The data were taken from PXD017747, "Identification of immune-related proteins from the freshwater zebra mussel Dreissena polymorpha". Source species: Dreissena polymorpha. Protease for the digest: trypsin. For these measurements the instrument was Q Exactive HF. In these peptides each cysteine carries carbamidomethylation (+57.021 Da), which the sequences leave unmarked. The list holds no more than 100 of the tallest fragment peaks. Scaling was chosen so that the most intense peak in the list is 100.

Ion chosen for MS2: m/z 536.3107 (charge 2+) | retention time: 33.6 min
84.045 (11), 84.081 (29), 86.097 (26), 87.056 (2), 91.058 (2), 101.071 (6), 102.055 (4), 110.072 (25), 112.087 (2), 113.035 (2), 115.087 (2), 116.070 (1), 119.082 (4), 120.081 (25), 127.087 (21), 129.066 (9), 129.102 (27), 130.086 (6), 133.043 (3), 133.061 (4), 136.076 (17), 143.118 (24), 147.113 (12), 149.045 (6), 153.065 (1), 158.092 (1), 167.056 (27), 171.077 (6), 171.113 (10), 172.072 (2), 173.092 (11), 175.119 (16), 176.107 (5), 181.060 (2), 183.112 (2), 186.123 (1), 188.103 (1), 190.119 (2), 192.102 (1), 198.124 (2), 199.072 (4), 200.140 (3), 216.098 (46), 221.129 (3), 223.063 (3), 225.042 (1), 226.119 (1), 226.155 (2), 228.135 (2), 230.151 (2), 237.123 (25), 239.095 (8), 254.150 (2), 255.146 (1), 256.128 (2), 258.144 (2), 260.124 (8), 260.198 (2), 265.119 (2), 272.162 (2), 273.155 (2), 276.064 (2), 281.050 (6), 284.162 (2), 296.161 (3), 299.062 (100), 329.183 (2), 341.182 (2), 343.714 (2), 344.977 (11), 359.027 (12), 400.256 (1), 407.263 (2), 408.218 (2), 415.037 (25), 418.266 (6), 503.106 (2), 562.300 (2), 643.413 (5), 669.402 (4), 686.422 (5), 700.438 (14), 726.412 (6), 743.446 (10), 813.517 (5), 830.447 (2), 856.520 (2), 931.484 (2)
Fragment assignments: y1 at 147.113, y2 at 260.198, y4 at 418.266, y6 at 686.422, y6++ at 343.714, y7 at 743.446, y8 at 856.520, b2 at 216.098, b3 at 329.183, y1-H2O at 129.102, y1-NH3 at 130.086, y4-H2O at 400.256, y6-NH3 at 669.402, y7-NH3 at 726.412, b2-NH3 at 199.072, a2 at 188.103, Imm-K-NH3 at 84.081, Imm-L/I at 86.097, Imm-N at 87.056
Potential peptides:
#1 TNLGPK[+43.0058]GTLK (0.90)
Modifications: carbamylation on K6
Molecular formula: C46H82N14O15
Mass error: -1.5 ppm
Backbone bonds with an ion: 6 of 9
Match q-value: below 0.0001
Protein's organism: Dreissena polymorpha
Stretches of unproven order: T1-N2, P5-K6, G7-T8